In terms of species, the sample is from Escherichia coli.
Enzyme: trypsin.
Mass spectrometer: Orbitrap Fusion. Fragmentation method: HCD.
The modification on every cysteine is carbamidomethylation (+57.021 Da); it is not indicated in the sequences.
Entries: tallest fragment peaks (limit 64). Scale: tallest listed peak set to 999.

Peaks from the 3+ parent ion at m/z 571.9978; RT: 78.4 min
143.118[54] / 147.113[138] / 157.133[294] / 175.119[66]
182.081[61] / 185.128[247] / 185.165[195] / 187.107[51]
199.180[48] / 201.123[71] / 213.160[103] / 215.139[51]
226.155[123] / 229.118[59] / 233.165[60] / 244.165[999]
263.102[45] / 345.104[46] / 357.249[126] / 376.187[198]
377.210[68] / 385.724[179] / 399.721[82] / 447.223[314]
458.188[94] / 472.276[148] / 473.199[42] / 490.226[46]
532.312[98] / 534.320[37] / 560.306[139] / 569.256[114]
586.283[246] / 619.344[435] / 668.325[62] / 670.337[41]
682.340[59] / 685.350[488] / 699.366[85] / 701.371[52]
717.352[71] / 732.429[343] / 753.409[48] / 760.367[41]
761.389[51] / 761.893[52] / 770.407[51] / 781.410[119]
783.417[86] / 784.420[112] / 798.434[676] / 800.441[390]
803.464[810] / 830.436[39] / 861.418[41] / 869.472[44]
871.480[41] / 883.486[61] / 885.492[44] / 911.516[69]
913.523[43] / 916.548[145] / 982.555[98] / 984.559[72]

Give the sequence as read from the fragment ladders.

Neutral precursor mass: 1712.972 Da, from m/z 571.9978 at charge 3+.

y ladder, read from the C-terminal end, beginning with water plus a proton (19.018):
y1 147.113: +128.095 = K
y2 244.165: +97.052 = P
y3 357.249: +113.084 = L/I
y4 472.276: +115.027 = D
y5 619.344: +147.068 = F
y6 732.429: +113.085 = L/I
y7 803.464: +71.035 = A
y8 916.548: +113.084 = L/I
The last y ion falls 797.43 short of MH+, which corresponds to a gap, not read here

b series, read from the N-terminus, starting from a proton (1.007):
b2 213.160: +212.153 = a gap that fits L/I + V (order open)
b? 685.350: +472.190 = a gap, not read here
b? 798.434: +113.084 = L/I
b? 911.516: +113.082 = L/I
b? 982.555: +71.039 = A

Reading, N- to C-terminus: [212.153 Da][472.190 Da]LLALFDLPK (unresolved stretches are given as masses). Leu and Ile weigh the same, so both are written L.

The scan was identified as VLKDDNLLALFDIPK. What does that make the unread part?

The gap of 212.153 is VL, calculated 212.152.
The gap of 472.190 is KDDN, calculated 472.192.
The whole peptide comes to 1712.971 Da, against 1712.972 measured.

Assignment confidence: confident
Ion assignments:
- 147.113: y1
- 157.133: internal LA-28
- 185.128: internal LA
- 185.165: a2
- 201.123: internal DI-28
- 213.160: b2
- 226.155: y2-18
- 229.118: internal DI
- 244.165: y2
- 263.102: internal FD
- 345.104: internal DDN
- 357.249: y3
- 376.187: internal LFD
- 399.721: b7^2+
- 447.223: internal ALFD
- 458.188: internal DDNL
- 472.276: y4
- 473.199: internal KDDN
- 619.344: y5
- 668.325: b6-17
- 685.350: b6
- 732.429: y6
- 781.410: b7-17
- 798.434: b7
- 803.464: y7
- 911.516: b8
- 916.548: y8
- 982.555: b9